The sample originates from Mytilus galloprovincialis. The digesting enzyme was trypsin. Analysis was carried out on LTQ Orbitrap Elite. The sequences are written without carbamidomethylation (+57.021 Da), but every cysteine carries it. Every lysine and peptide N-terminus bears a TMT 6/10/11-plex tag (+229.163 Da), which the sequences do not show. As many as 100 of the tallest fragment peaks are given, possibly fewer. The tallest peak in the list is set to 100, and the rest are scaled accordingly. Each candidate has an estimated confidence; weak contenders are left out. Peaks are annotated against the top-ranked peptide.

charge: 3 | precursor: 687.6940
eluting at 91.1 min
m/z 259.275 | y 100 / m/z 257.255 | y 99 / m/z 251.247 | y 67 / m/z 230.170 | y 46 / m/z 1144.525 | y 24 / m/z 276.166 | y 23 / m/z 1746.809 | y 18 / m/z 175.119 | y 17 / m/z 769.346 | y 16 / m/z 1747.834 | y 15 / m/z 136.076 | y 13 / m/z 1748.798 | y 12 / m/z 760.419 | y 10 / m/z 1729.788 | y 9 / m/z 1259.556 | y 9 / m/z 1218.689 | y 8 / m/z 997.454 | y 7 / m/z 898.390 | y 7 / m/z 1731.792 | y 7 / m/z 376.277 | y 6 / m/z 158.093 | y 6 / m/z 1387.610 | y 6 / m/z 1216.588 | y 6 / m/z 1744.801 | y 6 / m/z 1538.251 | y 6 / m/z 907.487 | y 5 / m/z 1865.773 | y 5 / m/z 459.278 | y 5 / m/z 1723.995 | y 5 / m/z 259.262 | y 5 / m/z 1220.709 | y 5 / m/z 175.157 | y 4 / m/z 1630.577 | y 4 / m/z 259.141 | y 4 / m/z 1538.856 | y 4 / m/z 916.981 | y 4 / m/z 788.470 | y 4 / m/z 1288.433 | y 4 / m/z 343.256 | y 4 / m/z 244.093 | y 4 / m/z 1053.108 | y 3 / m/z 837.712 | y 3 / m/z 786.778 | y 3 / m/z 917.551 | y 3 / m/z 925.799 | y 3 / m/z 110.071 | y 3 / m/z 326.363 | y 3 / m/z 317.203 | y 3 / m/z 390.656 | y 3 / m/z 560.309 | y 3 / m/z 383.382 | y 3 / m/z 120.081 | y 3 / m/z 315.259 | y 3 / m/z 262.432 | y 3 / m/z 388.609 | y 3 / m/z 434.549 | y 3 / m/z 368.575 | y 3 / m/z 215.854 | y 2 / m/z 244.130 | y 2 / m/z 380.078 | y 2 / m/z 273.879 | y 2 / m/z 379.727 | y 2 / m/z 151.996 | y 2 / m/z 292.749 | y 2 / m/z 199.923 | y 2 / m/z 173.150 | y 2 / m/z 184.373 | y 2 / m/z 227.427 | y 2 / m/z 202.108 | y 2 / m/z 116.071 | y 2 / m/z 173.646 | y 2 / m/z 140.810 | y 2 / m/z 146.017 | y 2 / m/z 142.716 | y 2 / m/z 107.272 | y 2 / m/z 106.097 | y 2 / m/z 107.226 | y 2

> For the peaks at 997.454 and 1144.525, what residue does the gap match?
The residue matching the gap of 147.071 is phenylalanine (F), residue mass 147.068.

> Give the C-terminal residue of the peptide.
Arginine [R].

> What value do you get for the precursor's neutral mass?
The neutral mass is 2060.060 Da, from (m/z − 1.00728) × 3.

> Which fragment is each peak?
230.170 [tag ion] | 1144.525 [y(9)] | 276.166 [y(2)] | 175.119 [y(1)] | 769.346 [y(6)] | 136.076 [imm. Y] | 1259.556 [y(10)] | 997.454 [y(8)] | 898.390 [y(7)] | 158.093 [y(1)-NH3] | 1387.610 [y(11)] | 459.278 [b(4)^2+] | 259.141 [y(2)-NH3] | 917.551 [b(4)] | 317.203 [b(1)] | 120.081 [imm. F]

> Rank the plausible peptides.
SKQDFVENYSETR
How sure: 0.99

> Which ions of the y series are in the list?
y1, y2, y6, y7, y8, y9, y10 and y11.

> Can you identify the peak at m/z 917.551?
mz=917.551; ion=b(4); description=the first 4 residues (SKQD), charge 1+

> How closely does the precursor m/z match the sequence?
From the calculated m/z, 687.6933, an error of +1.0 ppm follows.

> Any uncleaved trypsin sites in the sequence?
1 missed, following K2.